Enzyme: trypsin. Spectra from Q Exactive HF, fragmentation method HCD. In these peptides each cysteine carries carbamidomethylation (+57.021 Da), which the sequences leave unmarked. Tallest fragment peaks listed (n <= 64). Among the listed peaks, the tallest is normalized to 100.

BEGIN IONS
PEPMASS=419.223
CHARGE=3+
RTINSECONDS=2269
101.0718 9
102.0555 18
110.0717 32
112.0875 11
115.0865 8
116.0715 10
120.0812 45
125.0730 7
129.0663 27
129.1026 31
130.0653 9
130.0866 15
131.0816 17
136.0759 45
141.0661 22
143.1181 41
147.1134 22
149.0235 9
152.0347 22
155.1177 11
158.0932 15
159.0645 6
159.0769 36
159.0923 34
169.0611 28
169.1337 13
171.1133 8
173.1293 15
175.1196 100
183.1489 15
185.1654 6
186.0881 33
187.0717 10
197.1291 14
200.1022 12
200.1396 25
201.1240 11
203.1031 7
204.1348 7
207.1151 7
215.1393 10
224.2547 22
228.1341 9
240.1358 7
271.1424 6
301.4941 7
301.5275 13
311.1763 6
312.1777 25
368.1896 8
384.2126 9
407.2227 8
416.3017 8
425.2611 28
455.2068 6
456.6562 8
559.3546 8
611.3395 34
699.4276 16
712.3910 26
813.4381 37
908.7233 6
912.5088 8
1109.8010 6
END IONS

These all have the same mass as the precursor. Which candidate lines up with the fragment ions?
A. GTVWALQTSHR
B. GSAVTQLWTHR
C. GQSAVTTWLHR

Which one? C, GQSAVTTWLHR. How many b and y ions does each candidate match? 3 for A, 4 for B and 9 for C.

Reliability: very high
Assignments: y1 at 175.12; y2 at 312.18; y3 at 425.26; y4 at 611.34; y5 at 712.39; y6 at 813.44; y6²⁺ at 407.22; y7 at 912.51; b2 at 186.09; b2-NH3 at 169.06; a2 at 158.09; immonium Q at 101.07; immonium H at 110.07; immonium R-NH3 at 112.09; immonium W at 159.09